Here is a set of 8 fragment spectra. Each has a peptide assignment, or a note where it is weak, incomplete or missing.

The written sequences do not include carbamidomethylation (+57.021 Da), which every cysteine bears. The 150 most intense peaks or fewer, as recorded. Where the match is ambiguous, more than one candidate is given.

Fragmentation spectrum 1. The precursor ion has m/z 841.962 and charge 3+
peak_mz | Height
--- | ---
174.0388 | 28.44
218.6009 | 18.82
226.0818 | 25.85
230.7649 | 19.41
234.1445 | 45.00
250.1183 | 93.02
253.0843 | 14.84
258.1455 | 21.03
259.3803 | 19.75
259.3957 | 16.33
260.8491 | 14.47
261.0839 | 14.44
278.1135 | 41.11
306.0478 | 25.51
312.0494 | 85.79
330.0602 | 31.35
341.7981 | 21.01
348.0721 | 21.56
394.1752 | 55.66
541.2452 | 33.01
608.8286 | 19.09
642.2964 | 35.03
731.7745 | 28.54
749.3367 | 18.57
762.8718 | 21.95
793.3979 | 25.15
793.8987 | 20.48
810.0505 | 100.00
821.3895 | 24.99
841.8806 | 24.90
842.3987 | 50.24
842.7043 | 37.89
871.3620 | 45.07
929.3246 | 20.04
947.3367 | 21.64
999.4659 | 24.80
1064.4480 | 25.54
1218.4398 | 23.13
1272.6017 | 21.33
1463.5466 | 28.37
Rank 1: not identified

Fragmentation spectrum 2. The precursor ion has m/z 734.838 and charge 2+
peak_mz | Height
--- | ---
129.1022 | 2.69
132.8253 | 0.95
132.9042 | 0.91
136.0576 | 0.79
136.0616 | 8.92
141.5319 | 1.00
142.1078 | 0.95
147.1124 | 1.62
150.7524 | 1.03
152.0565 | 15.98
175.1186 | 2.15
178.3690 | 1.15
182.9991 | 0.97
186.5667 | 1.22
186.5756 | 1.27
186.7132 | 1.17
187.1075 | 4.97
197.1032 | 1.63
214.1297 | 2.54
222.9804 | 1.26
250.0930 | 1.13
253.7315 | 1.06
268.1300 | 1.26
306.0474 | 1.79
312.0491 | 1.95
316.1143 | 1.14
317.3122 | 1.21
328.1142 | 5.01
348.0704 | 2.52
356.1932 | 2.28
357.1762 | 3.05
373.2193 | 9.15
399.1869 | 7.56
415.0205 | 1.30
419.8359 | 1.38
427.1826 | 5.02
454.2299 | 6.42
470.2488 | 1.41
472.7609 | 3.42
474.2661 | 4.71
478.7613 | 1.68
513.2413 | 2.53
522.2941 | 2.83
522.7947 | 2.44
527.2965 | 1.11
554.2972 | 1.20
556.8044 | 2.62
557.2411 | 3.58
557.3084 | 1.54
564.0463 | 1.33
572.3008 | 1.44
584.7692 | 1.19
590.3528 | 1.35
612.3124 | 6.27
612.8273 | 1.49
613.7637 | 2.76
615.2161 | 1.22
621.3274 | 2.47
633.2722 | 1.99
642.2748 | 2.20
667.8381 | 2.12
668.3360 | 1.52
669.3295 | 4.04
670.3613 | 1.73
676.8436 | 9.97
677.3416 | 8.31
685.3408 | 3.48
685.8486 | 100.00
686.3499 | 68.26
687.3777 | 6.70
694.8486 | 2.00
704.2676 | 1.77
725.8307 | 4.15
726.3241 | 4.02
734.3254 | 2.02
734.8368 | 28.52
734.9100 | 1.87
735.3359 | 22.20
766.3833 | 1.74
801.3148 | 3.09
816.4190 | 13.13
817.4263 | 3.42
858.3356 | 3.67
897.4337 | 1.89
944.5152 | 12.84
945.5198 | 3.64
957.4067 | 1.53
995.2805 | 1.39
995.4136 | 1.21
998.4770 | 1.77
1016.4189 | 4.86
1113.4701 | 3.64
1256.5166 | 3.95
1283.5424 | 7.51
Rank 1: [+42.0106]-SES[+79.9663]VKENVTPTR [fairly high, 95%]
Annotation:
- 175.1186: y1
- 328.1142: b3-H3PO4
- 356.1932: y3-NH3
- 373.2193: y3
- 427.1826: b4-H3PO4
- 472.7609: y8²⁺
- 474.2661: y4
- 522.2941: y9²⁺
- 522.7947: y9²⁺ isotope
- 556.8044: y10-H3PO4²⁺
- 557.3084: y10-H3PO4²⁺ isotope
- 621.3274: y11-H3PO4²⁺
- 685.8486: parent-H3PO4²⁺
- 686.3499: parent-H3PO4²⁺ isotope
- 687.3777: y6
- 725.8307: parent-H2O²⁺
- 726.3241: parent-H2O²⁺ isotope
- 734.8368: parent²⁺
- 735.3359: parent²⁺ isotope
- 816.4190: y7
- 817.4263: y7 isotope
- 897.4337: b8-H3PO4
- 944.5152: y8
- 945.5198: y8 isotope
- 995.4136: b8
- 998.4770: b9-H3PO4

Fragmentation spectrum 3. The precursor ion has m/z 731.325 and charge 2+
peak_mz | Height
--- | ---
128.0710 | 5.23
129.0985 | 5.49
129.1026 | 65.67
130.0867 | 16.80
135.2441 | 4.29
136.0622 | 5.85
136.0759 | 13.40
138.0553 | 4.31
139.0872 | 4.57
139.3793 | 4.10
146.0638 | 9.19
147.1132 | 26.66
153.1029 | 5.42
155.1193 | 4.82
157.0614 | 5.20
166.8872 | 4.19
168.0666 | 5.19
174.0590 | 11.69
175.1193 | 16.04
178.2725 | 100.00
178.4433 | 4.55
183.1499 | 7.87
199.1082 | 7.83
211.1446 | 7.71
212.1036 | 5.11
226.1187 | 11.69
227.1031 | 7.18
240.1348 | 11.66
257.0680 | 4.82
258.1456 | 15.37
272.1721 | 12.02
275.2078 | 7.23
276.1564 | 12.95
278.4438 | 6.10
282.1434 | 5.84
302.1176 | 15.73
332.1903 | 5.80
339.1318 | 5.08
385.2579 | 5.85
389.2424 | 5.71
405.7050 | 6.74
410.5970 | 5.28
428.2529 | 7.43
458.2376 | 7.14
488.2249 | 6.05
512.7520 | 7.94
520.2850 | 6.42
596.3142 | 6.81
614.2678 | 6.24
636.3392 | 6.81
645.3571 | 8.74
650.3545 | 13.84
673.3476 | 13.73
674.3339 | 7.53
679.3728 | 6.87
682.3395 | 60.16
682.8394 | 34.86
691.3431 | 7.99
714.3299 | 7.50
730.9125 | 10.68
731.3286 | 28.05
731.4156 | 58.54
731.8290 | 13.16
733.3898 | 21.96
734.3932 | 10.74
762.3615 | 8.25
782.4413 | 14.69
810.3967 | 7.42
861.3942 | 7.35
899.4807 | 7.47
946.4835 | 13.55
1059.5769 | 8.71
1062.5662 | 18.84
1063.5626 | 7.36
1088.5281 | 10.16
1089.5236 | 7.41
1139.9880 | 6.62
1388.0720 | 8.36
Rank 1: [+42.0106]-MQSNKT[+79.9663]FNLEK [high, 98%]
Annotation:
- 129.1026: y1-H2O
- 130.0867: y1-NH3
- 146.0638: a1
- 147.1132: y1
- 174.0590: b1
- 258.1456: y2-H2O
- 276.1564: y2
- 302.1176: b2
- 389.2424: y3
- 458.2376: internal QSNK
- 488.2249: b8-H3PO4²⁺
- 614.2678: b5-NH3
- 650.3545: y5
- 682.3395: parent-H3PO4²⁺
- 682.8394: parent-H3PO4²⁺ isotope
- 714.3299: b6-H3PO4
- 731.3286: parent²⁺
- 731.8290: parent²⁺ isotope
- 733.3898: y6-H3PO4
- 734.3932: y6-H3PO4 isotope
- 861.3942: b7-H3PO4
- 1062.5662: y9-H3PO4
- 1063.5626: y9-H3PO4 isotope
- 1088.5281: b9-H3PO4
- 1089.5236: b9-H3PO4 isotope

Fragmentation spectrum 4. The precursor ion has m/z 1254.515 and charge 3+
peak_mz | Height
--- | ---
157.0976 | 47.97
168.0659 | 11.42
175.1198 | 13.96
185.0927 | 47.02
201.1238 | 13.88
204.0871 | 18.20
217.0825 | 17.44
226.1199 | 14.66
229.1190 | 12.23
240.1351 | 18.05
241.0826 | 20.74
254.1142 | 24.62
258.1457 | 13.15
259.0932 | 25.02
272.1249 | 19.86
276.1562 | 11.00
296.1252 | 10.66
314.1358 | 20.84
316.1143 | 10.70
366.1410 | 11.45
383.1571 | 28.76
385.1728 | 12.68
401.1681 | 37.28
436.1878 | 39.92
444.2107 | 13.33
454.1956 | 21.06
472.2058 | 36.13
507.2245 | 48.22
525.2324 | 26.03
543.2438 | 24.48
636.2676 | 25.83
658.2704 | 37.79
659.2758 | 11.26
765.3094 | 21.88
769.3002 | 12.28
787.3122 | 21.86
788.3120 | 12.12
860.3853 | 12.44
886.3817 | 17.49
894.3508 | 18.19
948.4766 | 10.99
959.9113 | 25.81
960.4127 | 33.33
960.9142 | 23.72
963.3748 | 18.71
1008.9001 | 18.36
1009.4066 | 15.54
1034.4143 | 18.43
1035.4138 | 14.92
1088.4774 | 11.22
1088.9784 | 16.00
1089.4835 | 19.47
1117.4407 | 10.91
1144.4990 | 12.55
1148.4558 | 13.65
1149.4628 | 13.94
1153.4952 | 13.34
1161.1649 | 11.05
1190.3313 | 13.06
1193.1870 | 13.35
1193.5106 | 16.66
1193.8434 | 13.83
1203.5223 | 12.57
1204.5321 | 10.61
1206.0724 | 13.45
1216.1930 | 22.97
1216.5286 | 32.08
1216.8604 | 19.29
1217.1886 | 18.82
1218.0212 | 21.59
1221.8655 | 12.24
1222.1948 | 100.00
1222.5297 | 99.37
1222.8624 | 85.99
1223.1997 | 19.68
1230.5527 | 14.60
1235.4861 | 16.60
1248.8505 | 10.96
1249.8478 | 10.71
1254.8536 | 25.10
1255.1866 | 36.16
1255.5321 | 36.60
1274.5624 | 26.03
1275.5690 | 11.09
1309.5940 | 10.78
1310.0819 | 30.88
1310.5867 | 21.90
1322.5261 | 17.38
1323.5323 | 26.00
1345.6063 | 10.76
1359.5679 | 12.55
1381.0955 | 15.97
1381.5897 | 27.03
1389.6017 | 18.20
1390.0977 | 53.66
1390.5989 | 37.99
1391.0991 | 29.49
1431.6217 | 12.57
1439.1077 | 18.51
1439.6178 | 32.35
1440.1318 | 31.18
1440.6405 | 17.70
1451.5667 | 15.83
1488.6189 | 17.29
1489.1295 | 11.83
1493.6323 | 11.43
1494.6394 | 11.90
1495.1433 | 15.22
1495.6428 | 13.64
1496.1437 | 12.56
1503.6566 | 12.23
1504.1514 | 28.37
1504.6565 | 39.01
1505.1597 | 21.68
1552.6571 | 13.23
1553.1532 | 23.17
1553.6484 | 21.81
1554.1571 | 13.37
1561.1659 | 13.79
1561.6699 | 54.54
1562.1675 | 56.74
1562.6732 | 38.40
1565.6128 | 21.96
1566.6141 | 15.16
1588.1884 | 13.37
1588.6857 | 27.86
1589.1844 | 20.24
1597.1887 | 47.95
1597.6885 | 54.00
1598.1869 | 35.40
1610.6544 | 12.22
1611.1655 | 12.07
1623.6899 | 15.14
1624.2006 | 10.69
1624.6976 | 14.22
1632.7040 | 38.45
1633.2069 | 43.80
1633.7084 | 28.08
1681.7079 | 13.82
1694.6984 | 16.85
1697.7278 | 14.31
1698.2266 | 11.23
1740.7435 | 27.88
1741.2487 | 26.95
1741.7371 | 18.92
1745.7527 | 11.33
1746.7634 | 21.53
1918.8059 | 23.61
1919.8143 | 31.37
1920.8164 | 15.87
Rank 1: SPSEAADEVCALEEKEPQKNESSNAS[+79.9663]EEEACEK [high, 98%]
Annotation:
- 157.0976: a2
- 185.0927: b2
- 201.1238: internal EV-CO
- 217.0825: internal SE
- 226.1199: internal PQ
- 229.1190: internal EV
- 241.0826: internal EE-H2O
- 254.1142: y4²⁺
- 258.1457: y2-H2O
- 259.0932: internal EE
- 272.1249: b3
- 276.1562: y2
- 296.1252: internal PSE-H2O
- 314.1358: internal PSE
- 316.1143: internal ADE
- 383.1571: y6²⁺
- 385.1728: internal PSEA
- 401.1681: b4
- 436.1878: y3
- 444.2107: a5
- 454.1956: b5-H2O
- 472.2058: b5
- 507.2245: y4
- 525.2324: b6-H2O
- 543.2438: b6
- 636.2676: y5
- 658.2704: b7
- 659.2758: b7 isotope
- 765.3094: y6
- 769.3002: b8-H2O
- 787.3122: b8
- 788.3120: b8 isotope
- 886.3817: b9
- 894.3508: y7
- 959.9113: y17-H3PO4²⁺
- 960.4127: y17-H3PO4²⁺ isotope
- 960.9142: y17-H3PO4²⁺ 2nd isotope
- 963.3748: y8-H3PO4
- 1008.9001: y17²⁺
- 1009.4066: y17²⁺ isotope
- 1034.4143: y9-H3PO4
- 1035.4138: y9-H3PO4 isotope
- 1088.4774: y19-H3PO4²⁺
- 1088.9784: y19-H3PO4²⁺ isotope
- 1089.4835: y19-H3PO4²⁺ 2nd isotope
- 1117.4407: b11
- 1148.4558: y10-H3PO4
- 1149.4628: y10-H3PO4 isotope
- 1221.8655: parent-H3PO4³⁺
- 1235.4861: y11-H3PO4
- 1248.8505: parent-NH3³⁺
- 1309.5940: y23-H3PO4²⁺
- 1310.0819: y23-H3PO4²⁺ isotope
- 1310.5867: y23-H3PO4²⁺ 2nd isotope
- 1322.5261: y12-H3PO4
- 1323.5323: y12-H3PO4 isotope
- 1359.5679: b13
- 1389.6017: y24-H3PO4²⁺
- 1390.0977: y24-H3PO4²⁺ isotope
- 1390.5989: y24-H3PO4²⁺ 2nd isotope
- 1391.0991: y24-H3PO4²⁺ 3rd isotope
- 1451.5667: y13-H3PO4
- 1488.6189: b14
- 1503.6566: y26-H3PO4²⁺
- 1504.1514: y26-H3PO4²⁺ isotope
- 1504.6565: y26-H3PO4²⁺ 2nd isotope
- 1505.1597: y26-H3PO4²⁺ 3rd isotope
- 1552.6571: y26²⁺
- 1553.1532: y26²⁺ isotope
- 1553.6484: y26²⁺ 2nd isotope
- 1554.1571: y26²⁺ 3rd isotope
- 1561.1659: y27-H3PO4²⁺
- 1565.6128: y14-H3PO4
- 1566.6141: y14-H3PO4 isotope
- 1694.6984: b31-H3PO4²⁺
- 1745.7527: b16
- 1746.7634: b16 isotope
- 1918.8059: y17-H3PO4
- 1919.8143: y17-H3PO4 isotope
- 1920.8164: y17-H3PO4 2nd isotope

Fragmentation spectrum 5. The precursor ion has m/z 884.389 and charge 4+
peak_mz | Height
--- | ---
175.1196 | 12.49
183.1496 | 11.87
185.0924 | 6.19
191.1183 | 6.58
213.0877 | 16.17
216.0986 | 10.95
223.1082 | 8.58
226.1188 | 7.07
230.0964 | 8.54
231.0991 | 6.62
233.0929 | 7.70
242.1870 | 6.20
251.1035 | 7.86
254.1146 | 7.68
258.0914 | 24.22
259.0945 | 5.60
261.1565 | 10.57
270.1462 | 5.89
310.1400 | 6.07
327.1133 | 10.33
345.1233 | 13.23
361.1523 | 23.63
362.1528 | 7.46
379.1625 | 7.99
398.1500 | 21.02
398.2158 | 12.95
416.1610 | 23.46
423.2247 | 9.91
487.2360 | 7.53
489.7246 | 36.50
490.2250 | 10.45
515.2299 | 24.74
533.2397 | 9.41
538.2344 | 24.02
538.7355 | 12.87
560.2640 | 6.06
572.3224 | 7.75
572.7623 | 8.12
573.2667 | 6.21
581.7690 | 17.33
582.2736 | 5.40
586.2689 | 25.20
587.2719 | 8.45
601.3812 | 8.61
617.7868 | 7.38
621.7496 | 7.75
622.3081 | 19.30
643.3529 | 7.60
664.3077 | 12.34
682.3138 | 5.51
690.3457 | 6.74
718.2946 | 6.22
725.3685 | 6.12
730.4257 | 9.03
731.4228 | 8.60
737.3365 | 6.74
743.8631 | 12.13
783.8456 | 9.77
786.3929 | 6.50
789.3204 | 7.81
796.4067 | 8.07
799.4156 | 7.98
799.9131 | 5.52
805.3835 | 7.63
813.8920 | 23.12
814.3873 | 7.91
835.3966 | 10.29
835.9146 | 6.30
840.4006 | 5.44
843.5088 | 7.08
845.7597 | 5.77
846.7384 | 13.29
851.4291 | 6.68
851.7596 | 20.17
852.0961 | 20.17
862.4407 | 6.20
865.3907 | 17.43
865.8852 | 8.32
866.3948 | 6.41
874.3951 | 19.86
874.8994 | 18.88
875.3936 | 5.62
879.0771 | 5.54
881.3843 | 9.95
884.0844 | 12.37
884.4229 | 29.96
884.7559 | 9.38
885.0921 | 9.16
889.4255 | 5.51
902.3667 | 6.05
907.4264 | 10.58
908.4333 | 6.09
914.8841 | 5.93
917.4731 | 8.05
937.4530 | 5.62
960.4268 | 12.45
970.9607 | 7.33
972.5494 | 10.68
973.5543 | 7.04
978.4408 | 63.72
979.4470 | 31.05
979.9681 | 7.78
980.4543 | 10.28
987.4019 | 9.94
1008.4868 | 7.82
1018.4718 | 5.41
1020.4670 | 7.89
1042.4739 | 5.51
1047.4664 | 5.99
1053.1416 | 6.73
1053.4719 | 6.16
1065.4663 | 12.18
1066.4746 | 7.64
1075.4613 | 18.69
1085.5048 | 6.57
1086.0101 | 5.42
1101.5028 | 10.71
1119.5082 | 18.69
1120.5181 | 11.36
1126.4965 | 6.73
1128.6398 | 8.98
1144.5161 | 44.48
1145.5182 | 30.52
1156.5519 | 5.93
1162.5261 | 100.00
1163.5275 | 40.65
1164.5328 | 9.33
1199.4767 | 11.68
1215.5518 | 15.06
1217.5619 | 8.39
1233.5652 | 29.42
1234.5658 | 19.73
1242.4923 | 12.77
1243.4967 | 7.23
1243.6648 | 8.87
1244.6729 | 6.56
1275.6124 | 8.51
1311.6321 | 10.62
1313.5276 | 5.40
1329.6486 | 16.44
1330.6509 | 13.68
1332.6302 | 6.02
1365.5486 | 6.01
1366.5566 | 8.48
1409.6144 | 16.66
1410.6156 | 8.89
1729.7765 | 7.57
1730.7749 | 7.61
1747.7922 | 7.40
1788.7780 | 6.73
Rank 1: unidentified

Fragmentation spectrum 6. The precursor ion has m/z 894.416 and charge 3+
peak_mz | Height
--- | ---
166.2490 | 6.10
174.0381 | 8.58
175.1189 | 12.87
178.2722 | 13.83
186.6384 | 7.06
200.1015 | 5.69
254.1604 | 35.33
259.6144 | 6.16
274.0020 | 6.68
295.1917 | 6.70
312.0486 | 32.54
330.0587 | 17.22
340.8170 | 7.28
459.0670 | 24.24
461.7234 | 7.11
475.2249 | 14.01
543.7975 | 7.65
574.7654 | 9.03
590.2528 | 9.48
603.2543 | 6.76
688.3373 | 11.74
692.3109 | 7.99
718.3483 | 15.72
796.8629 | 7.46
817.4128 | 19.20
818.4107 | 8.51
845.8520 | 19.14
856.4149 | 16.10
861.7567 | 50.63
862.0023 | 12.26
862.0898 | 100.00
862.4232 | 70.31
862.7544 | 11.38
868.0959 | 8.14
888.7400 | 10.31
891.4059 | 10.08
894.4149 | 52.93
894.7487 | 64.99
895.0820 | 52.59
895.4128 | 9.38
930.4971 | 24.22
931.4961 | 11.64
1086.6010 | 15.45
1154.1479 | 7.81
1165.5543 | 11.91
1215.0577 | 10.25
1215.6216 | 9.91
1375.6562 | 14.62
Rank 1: RPS[+79.9663]VTAAQQESACEGVLVKDQGDR [fairly high, 85%]; RPSVT[+79.9663]AAQQESACEGVLVKDQGDR [very low, 15%]
The peaks do not settle the modification site.
Annotation (top candidate):
- 175.1189: y1
- 200.1015: internal AQ
- 254.1604: b2
- 475.2249: y4
- 543.7975: y10²⁺
- 590.2528: y5
- 688.3373: y12²⁺
- 692.3109: b6
- 718.3483: y6
- 817.4128: y7
- 818.4107: y7 isotope
- 861.7567: parent-H3PO4³⁺
- 862.0898: parent-H3PO4³⁺ isotope
- 862.4232: parent-H3PO4³⁺ 2nd isotope
- 862.7544: parent-H3PO4³⁺ 3rd isotope
- 888.7400: parent-NH3³⁺
- 891.4059: b8
- 894.4149: parent³⁺
- 894.7487: parent³⁺ isotope
- 895.0820: parent³⁺ 2nd isotope
- 895.4128: parent³⁺ 3rd isotope
- 930.4971: y8
- 931.4961: y8 isotope
- 1086.6010: y10
- 1165.5543: y22-H3PO4²⁺
- 1215.6216: y11
- 1375.6562: y12

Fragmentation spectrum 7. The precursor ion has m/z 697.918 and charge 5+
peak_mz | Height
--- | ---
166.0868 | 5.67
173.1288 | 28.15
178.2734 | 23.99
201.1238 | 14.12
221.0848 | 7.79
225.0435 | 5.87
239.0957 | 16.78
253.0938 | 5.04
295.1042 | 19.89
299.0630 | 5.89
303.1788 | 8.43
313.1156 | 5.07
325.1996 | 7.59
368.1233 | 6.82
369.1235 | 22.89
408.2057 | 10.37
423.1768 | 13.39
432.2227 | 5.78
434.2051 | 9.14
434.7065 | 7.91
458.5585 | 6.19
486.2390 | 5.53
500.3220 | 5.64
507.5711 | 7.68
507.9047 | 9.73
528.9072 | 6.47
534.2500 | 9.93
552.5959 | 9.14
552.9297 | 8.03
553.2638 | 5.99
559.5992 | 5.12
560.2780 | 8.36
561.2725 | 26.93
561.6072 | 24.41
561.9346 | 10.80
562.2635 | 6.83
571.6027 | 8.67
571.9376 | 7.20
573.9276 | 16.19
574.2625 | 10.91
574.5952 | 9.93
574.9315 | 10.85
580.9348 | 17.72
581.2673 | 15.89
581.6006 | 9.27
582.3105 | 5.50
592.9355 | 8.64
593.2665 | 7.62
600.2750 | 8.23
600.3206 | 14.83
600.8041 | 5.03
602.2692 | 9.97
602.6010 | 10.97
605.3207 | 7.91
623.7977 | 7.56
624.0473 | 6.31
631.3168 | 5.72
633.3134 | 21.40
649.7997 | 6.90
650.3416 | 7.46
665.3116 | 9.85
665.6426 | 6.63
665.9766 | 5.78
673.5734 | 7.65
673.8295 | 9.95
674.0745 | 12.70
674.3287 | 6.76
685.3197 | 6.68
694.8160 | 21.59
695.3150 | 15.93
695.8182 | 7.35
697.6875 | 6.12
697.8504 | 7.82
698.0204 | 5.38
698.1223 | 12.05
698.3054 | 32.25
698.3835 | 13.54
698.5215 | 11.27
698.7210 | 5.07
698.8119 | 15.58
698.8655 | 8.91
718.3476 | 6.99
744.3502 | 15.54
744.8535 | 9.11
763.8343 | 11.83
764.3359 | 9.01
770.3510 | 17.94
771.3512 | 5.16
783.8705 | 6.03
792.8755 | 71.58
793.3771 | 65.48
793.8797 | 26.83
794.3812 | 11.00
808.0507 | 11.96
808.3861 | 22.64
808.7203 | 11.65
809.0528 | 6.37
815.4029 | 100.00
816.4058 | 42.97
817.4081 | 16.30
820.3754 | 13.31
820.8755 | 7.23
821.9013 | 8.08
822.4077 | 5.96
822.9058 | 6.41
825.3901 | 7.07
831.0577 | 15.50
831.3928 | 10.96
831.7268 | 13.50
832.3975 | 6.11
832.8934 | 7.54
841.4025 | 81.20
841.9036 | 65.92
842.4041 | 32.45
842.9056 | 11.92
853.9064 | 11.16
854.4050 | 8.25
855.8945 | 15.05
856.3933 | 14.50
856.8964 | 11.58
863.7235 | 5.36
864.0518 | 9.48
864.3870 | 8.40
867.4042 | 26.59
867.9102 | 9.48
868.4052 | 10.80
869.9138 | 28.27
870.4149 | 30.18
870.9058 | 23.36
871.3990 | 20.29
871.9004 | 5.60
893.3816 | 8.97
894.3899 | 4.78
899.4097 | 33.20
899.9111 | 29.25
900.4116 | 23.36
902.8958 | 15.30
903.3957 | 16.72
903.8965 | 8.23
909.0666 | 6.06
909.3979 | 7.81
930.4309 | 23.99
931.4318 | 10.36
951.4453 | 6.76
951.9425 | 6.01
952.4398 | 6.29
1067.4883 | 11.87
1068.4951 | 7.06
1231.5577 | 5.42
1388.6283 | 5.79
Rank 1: VRS[+79.9663]PLKNDKDGM[+15.9949]M[+15.9949]YGPPVGTYHDPSAQEAGR [high, 99%]
Annotation:
- 253.0938: internal HD
- 303.1788: y3
- 325.1996: b3-H3PO4
- 368.1233: internal M[+15.9949]YG
- 408.2057: y8²⁺
- 423.1768: b3
- 432.2227: y4
- 528.9072: b13³⁺
- 534.2500: y10²⁺
- 560.2780: y5
- 561.2725: y16³⁺
- 561.6072: y16³⁺ isotope
- 561.9346: y16³⁺ 2nd isotope
- 562.2635: y16³⁺ 3rd isotope
- 602.2692: b15³⁺
- 602.6010: b15³⁺ isotope
- 605.3207: a5
- 631.3168: y6
- 633.3134: b5
- 694.8160: y13²⁺
- 695.3150: y13²⁺ isotope
- 695.8182: y13²⁺ 2nd isotope
- 718.3476: y7
- 744.3502: y14²⁺
- 744.8535: y14²⁺ isotope
- 815.4029: y8
- 816.4058: y8 isotope
- 817.4081: y8 2nd isotope
- 825.3901: b14-H3PO4²⁺
- 832.8934: y16-NH3²⁺
- 841.4025: y16²⁺
- 841.9036: y16²⁺ isotope
- 842.4041: y16²⁺ 2nd isotope
- 842.9056: y16²⁺ 3rd isotope
- 853.9064: b15-H3PO4²⁺
- 854.4050: b15-H3PO4²⁺ isotope
- 869.9138: y17²⁺
- 870.4149: y17²⁺ isotope
- 870.9058: y17²⁺ 2nd isotope
- 871.3990: y17²⁺ 3rd isotope
- 902.8958: b15²⁺
- 903.3957: b15²⁺ isotope
- 903.8965: b15²⁺ 2nd isotope
- 909.0666: y25³⁺
- 909.3979: y25³⁺ isotope
- 930.4309: y9
- 931.4318: y9 isotope
- 1067.4883: y10
- 1068.4951: y10 isotope
- 1388.6283: y13

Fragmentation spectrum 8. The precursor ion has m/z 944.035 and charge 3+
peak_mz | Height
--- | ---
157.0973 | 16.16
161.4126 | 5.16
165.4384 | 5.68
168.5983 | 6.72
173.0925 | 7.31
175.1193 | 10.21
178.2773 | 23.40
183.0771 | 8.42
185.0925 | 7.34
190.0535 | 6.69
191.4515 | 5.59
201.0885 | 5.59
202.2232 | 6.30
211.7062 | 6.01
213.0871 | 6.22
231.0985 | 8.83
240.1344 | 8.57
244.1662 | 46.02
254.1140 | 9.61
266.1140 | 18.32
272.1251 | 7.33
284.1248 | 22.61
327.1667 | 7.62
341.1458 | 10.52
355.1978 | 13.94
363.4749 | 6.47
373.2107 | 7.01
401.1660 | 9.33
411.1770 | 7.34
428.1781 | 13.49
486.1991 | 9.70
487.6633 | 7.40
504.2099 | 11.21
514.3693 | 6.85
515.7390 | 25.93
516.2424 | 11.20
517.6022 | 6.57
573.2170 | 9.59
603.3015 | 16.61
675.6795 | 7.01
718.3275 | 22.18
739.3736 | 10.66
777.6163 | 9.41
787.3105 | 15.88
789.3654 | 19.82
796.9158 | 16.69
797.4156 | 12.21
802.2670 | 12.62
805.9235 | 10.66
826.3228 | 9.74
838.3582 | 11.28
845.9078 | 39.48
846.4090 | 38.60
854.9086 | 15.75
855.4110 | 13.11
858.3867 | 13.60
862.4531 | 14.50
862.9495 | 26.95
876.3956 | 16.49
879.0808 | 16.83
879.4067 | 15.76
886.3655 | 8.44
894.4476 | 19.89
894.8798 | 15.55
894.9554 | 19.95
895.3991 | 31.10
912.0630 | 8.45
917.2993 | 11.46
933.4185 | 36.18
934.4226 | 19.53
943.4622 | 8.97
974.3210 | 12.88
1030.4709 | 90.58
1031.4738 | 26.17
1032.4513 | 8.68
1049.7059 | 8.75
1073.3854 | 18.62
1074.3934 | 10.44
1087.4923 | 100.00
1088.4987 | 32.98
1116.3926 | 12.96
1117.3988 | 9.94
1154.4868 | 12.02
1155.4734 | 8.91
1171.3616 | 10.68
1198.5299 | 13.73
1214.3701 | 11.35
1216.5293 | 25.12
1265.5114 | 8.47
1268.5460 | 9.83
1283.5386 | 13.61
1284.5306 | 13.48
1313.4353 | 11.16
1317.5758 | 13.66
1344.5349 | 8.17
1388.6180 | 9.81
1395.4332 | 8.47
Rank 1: AAPSS[+79.9663]EGDSCDGVEATEGPGSADTEEPK [low, 45%]; AAPSSEGDS[+79.9663]CDGVEATEGPGSADTEEPK [low, 40%]; AAPS[+79.9663]SEGDSCDGVEATEGPGSADTEEPK [very low, 10%]
The peaks do not settle the modification site.
Annotation (top candidate):
- 157.0973: internal GV
- 173.0925: internal AT
- 183.0771: internal EA-H2O
- 185.0925: internal PS
- 201.0885: internal EA
- 213.0871: internal TE-H2O
- 231.0985: internal TE
- 240.1344: b3
- 244.1662: y2
- 266.1140: internal EGP-H2O
- 272.1251: internal DGV
- 284.1248: internal EGP
- 327.1667: b4
- 341.1458: internal EGPG
- 355.1978: y3-H2O
- 373.2107: y3
- 401.1660: internal DGVE
- 428.1781: internal PGSAD
- 515.7390: y10²⁺
- 516.2424: y10²⁺ isotope
- 603.3015: y5
- 718.3275: y6
- 789.3654: y7
- 858.3867: y8-H2O
- 876.3956: y8
- 933.4185: y9
- 934.4226: y9 isotope
- 1030.4709: y10
- 1031.4738: y10 isotope
- 1087.4923: y11
- 1088.4987: y11 isotope
- 1116.3926: b12-H3PO4
- 1117.3988: b12-H3PO4 isotope
- 1198.5299: y12-H2O
- 1214.3701: b12
- 1216.5293: y12
- 1313.4353: b13
- 1317.5758: y13
- 1388.6180: y14

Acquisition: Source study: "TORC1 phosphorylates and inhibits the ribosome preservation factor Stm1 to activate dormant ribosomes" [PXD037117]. Species in the dataset: Saccharomyces cerevisiae and Homo sapiens. Acquired on Orbitrap Fusion Lumos.